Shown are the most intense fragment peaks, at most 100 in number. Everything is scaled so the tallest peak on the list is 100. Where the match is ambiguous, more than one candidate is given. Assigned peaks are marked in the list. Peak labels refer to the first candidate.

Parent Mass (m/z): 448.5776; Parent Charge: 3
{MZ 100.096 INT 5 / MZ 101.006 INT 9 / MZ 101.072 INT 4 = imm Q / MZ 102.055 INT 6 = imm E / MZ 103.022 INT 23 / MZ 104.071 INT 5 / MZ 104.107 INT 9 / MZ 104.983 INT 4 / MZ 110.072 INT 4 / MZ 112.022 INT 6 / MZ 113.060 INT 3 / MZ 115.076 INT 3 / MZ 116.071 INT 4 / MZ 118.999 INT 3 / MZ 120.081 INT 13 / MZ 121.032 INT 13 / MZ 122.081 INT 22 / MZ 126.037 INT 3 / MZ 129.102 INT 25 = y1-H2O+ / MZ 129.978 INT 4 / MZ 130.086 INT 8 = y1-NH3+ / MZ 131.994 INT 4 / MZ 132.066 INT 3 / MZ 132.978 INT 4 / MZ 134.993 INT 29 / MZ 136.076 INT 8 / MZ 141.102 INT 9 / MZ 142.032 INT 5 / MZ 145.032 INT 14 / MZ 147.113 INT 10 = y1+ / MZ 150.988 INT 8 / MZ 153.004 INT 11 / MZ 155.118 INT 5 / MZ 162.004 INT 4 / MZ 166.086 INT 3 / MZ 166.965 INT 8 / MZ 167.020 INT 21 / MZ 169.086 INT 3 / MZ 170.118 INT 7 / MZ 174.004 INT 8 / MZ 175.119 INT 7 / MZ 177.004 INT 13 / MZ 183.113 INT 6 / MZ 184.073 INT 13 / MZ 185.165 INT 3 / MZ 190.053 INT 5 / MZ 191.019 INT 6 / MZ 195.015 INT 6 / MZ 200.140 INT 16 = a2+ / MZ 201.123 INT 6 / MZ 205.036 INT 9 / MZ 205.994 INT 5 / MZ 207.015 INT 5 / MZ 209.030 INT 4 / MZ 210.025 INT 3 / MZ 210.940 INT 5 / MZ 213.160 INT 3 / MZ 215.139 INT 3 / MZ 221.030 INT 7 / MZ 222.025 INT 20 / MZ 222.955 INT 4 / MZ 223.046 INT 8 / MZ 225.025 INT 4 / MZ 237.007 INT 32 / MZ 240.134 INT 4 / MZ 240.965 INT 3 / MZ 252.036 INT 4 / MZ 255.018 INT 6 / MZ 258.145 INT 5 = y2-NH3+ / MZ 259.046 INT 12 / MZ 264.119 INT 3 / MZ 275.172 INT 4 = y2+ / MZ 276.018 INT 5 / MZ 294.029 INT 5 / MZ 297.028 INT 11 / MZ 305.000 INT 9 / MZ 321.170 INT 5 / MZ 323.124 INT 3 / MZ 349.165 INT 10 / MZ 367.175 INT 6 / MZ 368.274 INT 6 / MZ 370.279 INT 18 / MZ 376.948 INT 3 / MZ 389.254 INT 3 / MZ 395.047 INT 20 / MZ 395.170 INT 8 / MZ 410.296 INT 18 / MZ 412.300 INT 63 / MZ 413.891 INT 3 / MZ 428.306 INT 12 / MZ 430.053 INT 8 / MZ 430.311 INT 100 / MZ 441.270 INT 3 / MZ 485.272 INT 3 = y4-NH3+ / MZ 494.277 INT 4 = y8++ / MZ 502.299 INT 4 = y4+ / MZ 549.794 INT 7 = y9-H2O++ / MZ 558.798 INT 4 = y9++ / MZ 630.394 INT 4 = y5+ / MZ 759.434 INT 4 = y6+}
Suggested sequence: NIEDLEKNLQK, 0.90
Formula: C57H98N16O21; Calculated monoisotopic mass: 1342.7092 Da; Precursor error: +1.3 ppm; Matched intensity: 11%; Bonds covered: 7 of 10; Residues whose order the peaks leave open: N1-I2, D4-L5, N8-L9

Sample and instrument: Biological source: Macrostomum lignano. Sample conditions: strain: DV1. The proteins had been digested by trypsin. Data were collected with HCD fragmentation on Q Exactive.